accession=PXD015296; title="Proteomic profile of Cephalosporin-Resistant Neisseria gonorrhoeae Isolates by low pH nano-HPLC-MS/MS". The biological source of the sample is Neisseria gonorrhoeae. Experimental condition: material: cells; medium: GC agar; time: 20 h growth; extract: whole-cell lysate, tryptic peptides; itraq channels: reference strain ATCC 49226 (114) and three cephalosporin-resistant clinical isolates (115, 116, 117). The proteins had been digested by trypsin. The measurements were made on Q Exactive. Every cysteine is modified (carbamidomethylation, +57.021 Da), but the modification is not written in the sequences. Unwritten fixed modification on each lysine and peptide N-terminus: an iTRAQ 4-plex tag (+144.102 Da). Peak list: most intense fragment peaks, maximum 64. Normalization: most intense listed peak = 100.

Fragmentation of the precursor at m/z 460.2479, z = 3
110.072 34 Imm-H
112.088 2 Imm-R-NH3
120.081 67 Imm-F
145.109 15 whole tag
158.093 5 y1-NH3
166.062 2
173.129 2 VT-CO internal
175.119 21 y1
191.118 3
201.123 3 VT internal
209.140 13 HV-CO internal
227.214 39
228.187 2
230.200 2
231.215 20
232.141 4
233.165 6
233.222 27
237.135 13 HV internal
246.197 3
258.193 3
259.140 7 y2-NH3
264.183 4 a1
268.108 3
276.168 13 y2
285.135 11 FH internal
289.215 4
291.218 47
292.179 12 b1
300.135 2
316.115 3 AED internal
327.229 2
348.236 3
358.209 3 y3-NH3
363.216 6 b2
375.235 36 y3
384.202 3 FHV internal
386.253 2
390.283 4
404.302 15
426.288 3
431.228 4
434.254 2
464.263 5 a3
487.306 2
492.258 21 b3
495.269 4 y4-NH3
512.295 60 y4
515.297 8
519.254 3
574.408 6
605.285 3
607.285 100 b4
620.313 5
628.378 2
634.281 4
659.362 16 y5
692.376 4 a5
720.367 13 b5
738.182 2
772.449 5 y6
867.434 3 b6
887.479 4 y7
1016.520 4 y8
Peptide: FAEDLFHVTR 99%
PTMs: only the fixed ones
Theoretical neutral mass: 1377.7163 Da
Error: +4.0 ppm
Backbone bonds with an ion: 9 of 9
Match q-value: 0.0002
Organism: Neisseria gonorrhoeae
Measured neutral mass: 1377.722 Da